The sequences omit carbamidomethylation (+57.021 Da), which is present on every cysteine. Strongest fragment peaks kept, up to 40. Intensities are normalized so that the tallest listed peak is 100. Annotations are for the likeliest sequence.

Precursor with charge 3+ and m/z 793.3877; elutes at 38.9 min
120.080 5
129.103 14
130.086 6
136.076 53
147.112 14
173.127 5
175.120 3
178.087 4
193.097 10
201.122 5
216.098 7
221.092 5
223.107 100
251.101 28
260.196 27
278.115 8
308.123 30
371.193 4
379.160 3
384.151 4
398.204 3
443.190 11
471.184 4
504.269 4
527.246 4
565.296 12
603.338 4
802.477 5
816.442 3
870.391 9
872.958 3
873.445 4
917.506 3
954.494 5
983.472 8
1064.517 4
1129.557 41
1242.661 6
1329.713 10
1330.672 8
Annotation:
m/z 129.103: y(1)-H2O
m/z 130.086: y(1)-NH3
m/z 136.076: Y immonium
m/z 147.112: y(1)
m/z 173.127: internal-SL-CO
m/z 193.097: internal-YG-CO
m/z 201.122: internal-SL
m/z 216.098: internal-NT
m/z 221.092: internal-YG
m/z 223.107: a(2)
m/z 251.101: b(2)
m/z 260.196: y(2)
m/z 278.115: internal-YN
m/z 308.123: b(3)
m/z 379.160: internal-YNT
m/z 471.184: b(4)
m/z 504.269: y(4)
m/z 527.246: internal-PDDAK
m/z 565.296: y(10)^2+
m/z 603.338: y(5)
m/z 802.477: y(7)
m/z 872.958: y(16)^2+
m/z 917.506: y(8)
m/z 954.494: y(17)^2+
m/z 1064.517: y(19)^2+
m/z 1129.557: y(10)
m/z 1242.661: y(11)
m/z 1329.713: y(12)
Potential peptides: {"SYGYYNTSLSLPDDAKVEDIK": "very strong, 99%"}
Formula: C106H160N24O38 | Calculated mass: 2377.1325 Da | Precursor error: +3.7 ppm | Cleavages seen: 13 of 20 | Order taken from the database: S1-Y2, N6-L9, P12-D13, A15-K16, E18-D19

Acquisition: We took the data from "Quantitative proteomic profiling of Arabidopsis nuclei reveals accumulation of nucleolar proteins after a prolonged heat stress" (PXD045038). organism=Arabidopsis thaliana. Sample details: strain: Col-0; material: seedling nuclei; time: 15-day-old seedlings; medium: MS medium with 1% sucrose; extract: nuclear protein extract. The proteins were cleaved with trypsin. Instrument = Q Exactive Plus.